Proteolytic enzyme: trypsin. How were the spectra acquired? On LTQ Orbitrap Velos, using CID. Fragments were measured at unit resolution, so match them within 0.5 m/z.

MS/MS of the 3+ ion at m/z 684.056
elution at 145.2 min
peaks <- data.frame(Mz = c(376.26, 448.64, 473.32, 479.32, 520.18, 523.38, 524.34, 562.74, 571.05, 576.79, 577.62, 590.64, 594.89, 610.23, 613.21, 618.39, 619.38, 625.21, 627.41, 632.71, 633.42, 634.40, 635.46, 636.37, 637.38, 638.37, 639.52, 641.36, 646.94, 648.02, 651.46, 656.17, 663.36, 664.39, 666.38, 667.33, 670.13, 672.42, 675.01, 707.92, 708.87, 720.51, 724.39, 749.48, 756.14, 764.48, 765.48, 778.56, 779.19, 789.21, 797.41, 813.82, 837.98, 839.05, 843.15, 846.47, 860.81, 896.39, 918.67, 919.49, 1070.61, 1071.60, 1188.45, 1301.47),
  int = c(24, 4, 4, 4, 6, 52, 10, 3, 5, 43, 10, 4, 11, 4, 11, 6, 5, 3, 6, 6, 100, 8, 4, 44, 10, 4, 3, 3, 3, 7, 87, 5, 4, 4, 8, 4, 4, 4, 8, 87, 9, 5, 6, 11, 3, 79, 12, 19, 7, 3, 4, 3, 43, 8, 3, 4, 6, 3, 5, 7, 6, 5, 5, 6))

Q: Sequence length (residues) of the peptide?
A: It contains 13 residues.

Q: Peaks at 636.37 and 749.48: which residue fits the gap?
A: Gap: 113.11 | Match: leucine or isoleucine (L/I) | Residue mass: 113.08

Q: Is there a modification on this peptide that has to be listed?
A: Yes (a TMT 6/10/11-plex tag on the N-terminus, N-ethylmaleimide on C7 and a TMT 6/10/11-plex tag on K13).

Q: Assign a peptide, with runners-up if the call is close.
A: [TMT6plex]-GYDAPLC[Nethylmaleimide]NLILFK[TMT6plex]
Estimated probability: 0.99

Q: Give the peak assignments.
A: {"b9++": 651.46, "y9++ or b10++": 707.92, "b11++": 764.48, "y2": 523.38, "y3": 636.37, "b12++": 837.98, "y1": 376.26, "b8++": 594.89, "y4": 749.48, "y3 isotope": 637.38, "y2 isotope": 524.34, "b8": 1188.45, "b6": 846.47}

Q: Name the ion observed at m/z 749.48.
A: The ion y4 accounts for m/z 749.48: the last 4 residues (ILFK), charge 1+.

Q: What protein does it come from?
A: Long-chain-fatty-acid--CoA ligase 4 (Acsl4, Q9QUJ7), residues 414 to 426.